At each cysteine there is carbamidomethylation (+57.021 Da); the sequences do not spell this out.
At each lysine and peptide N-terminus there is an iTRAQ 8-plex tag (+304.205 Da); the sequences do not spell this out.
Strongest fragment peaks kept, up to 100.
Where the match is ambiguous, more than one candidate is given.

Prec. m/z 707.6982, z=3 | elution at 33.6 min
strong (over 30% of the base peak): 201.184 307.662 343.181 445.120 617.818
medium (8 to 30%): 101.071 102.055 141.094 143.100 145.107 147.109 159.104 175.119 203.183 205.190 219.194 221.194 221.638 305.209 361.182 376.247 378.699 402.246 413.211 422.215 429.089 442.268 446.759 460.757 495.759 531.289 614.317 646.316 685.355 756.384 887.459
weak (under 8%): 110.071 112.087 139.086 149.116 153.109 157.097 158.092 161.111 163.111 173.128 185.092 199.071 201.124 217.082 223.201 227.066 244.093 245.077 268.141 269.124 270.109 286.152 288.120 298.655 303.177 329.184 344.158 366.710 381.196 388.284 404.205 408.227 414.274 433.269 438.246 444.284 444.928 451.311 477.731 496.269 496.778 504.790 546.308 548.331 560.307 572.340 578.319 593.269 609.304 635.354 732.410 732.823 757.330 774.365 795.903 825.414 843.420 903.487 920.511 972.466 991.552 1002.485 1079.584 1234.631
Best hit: QRTTEAQDLQDEVQR, 0.99
Precursor error: -1.7 ppm; Intensity explained: 23%; Bond coverage: 10 of 14; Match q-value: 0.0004; Protein match: Epidermal growth factor receptor pathway substrate 15 (Eps15, A0A8I5YC99); Protein positions: 401-415; Observed mass: 2120.073 Da
Peak assignments: 175.12 -> y1 +R, 303.18 -> y2 +Q, 402.25 -> y3 +V, 531.29 -> y4 +E, 646.32 -> y5 +D, 887.46 -> y7 +LQ, 1002.49 -> y8 +D, 433.27 -> b1 +Q, 920.51 -> b5, 460.76 -> b5(2+), 991.55 -> b6 +A, 560.31 -> b7(2+) +Q, 1234.63 -> b8 +D, 617.82 -> b8(2+), 795.90 -> b11(2+) +LQD, 158.09 -> y1-NH3, 286.15 -> y2-NH3, 572.34 -> b2-NH3, 903.49 -> b5-NH3, 609.30 -> b8-NH3(2+), 101.07 -> imm Q, 102.06 -> imm E, 112.09 -> imm R-NH3, 305.21 -> whole tag

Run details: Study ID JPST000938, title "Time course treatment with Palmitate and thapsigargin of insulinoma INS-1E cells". Organism of origin: Rattus rattus. Recorded for this sample: material: INS-1E insulinoma cells; strain: INS-1E. Cleavage enzyme: trypsin. Measured on LTQ Orbitrap Velos (HCD).